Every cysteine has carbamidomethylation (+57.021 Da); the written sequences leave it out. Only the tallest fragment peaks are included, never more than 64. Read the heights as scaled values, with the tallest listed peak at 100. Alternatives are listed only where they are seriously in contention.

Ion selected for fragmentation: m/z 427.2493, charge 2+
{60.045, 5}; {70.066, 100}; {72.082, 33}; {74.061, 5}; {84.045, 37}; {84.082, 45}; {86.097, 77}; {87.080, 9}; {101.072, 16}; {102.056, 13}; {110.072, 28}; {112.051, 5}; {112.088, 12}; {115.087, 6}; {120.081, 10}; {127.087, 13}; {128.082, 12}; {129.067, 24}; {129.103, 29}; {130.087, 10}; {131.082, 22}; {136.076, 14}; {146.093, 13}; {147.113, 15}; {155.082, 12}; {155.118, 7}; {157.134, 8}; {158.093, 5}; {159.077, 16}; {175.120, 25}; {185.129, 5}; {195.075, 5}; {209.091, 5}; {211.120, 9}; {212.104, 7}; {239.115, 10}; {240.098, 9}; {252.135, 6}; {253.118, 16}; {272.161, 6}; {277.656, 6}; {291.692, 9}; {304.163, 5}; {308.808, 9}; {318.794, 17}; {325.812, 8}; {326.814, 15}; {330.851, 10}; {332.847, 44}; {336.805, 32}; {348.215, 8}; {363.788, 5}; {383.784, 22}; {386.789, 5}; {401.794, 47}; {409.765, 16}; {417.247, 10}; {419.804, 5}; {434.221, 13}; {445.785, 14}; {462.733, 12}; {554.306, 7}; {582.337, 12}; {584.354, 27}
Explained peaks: none made
Top hit: no confident match
Neutral mass: 852.484 Da

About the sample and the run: The analysed material came from Homo sapiens. Conditions of this sample: time: 7 h; method: label-free. Enzyme used for proteolysis: trypsin. Fragmentation used: HCD.